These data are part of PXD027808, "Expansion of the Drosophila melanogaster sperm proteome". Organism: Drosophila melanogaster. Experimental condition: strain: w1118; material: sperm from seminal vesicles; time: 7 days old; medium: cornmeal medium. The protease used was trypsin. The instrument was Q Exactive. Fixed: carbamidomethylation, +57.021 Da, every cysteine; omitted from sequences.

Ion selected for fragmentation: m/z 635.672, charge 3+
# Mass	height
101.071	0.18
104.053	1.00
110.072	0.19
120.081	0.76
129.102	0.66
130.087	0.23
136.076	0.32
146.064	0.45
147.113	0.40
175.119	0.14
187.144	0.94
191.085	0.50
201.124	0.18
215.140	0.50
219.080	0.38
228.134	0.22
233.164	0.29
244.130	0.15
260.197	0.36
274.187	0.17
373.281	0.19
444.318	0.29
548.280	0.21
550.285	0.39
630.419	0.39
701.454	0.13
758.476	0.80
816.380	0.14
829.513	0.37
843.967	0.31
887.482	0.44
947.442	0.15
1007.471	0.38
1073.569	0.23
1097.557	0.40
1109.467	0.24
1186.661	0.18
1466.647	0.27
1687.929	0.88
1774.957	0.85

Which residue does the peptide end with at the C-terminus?
Lysine (K)

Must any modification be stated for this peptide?
No, there is none to report.

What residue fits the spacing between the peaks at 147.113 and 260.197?
Taking the difference yields 113.084, in agreement with leucine or isoleucine (L/I), residue mass 113.084.

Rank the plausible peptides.
MSSGLDKLDEAGASVAILK (prob. 99%)

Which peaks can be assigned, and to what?
147.113  y1
260.197  y2
373.281  y3
187.144  y3²⁺
444.318  y4
630.419  y6
701.454  y7
758.476  y8
829.513  y9
1186.661  y12
843.967  y17²⁺
887.482  y18²⁺
219.080  b2
947.442  b9
129.102  y1-H2O
130.087  y1-NH3
191.085  a2
244.130  int DK
104.053  imm(M)

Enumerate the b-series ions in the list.
b2 and b9.

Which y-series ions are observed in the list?
y1, y2, y3, y4, y6, y7, y8, y9, y12, y17 and y18.